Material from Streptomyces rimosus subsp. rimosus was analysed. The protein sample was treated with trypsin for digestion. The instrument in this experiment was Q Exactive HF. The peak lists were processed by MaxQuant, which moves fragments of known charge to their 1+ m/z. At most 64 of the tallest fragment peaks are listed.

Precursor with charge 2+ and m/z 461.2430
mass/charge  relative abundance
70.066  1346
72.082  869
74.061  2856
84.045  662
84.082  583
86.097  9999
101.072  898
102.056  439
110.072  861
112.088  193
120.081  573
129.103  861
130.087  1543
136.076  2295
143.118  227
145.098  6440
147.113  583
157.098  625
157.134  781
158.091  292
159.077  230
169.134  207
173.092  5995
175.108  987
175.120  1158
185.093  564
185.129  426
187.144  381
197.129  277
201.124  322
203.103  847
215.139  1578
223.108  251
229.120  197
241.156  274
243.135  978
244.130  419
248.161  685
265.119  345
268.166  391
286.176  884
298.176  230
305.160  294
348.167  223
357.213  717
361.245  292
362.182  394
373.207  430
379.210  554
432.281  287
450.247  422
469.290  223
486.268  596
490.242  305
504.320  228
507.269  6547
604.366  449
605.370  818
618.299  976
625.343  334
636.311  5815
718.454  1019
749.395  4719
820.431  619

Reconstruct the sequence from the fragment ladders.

Precursor: m/z 461.2430; charge: 2+; neutral mass: 920.471 Da.

y series, reading in from the C-terminus, initial value water plus a proton (19.018):
y1 175.120: +156.102 = R
y3 379.210: +204.090 = maybe F + G; order not shown
y4 450.247: +71.037 = A
y5 507.269: +57.022 = G
y6 636.311: +129.042 = E
y7 749.395: +113.084 = L/I
y8 820.431: +71.036 = A
What is left from the last y ion to MH+: 101.05 = T

Starting from a proton (1.007), the b series reads from the N-terminus:
b2 173.092: +172.085 = maybe A + T; order not shown
b3 286.176: +113.084 = L/I

The steps fix TALEGA[204.090]R, where a mass stands for residues that they leave open. Leu and Ile weigh the same, so both are written L.

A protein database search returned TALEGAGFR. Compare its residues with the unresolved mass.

204.090 Da is GF, whose residues add up to 204.090.
Its calculated mass is 920.472 Da, and the precursor gives 920.471.

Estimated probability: 0.99
Peak labels: y1+ at 175.120; y3+ at 379.210; y4+ at 450.247; y5+ at 507.269; y6+ at 636.311; y7+ at 749.395; y8+ at 820.431; b2+ at 173.092; b3+ at 286.176; y1-NH3+ at 158.091; y2-NH3+ at 305.160; y3-NH3+ at 362.182; y5-NH3+ at 490.242; y6-H2O+ at 618.299; b3-H2O+ at 268.166; a1+ at 74.061; a2+ at 145.098; AL-CO internal at 157.134; AL internal at 185.129; LE-CO internal at 215.139; LE internal at 243.135; immonium E-H2O at 84.045; immonium L/I at 86.097; immonium E at 102.056; immonium R-NH3 at 112.088; immonium F at 120.081